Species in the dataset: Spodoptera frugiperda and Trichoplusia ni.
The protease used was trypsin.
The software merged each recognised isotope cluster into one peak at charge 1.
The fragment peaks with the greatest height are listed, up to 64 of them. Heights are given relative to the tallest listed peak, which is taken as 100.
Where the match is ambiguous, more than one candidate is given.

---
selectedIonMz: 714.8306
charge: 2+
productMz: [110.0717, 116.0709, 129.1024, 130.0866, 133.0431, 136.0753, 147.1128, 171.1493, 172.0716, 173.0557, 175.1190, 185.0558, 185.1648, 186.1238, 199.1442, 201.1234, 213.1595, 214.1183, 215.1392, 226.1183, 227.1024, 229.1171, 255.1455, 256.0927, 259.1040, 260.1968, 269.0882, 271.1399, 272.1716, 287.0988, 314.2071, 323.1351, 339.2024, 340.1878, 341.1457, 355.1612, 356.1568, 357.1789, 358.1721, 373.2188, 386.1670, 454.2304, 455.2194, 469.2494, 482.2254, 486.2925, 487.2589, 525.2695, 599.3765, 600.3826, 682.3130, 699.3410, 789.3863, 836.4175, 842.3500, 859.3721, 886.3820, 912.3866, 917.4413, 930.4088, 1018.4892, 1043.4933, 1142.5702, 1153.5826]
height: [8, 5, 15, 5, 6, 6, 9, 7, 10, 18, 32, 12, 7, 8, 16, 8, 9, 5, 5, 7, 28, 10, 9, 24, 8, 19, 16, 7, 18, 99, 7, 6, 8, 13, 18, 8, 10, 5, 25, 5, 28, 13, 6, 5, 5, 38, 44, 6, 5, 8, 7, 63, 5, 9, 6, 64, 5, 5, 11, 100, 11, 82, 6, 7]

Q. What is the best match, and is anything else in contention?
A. DGNVLAC[Carbamidomethyl]PDNTPR - 0.99

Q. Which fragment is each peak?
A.
133.0431: C(cam) immonium
172.0716: GN internal
173.0557: b2
175.1190: y1
185.1648: VL-CO internal
186.1238: NV-CO internal
213.1595: VL internal
214.1183: NV internal
255.1455: y2-NH3
259.1040: a3
269.0882: b3-H2O
271.1399: GNV internal
272.1716: y2
287.0988: b3
358.1721: a4
373.2188: y3
386.1670: b4
469.2494: y4-H2O
482.2254: b5-NH3
487.2589: y4
682.3130: y6-NH3
699.3410: y6
842.3500: y7-NH3
859.3721: y7
930.4088: y8
1043.4933: y9
1142.5702: y10

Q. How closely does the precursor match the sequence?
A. +0.2 ppm, based on a calculated m/z of 714.8304.

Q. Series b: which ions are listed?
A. b2, b3 and b4.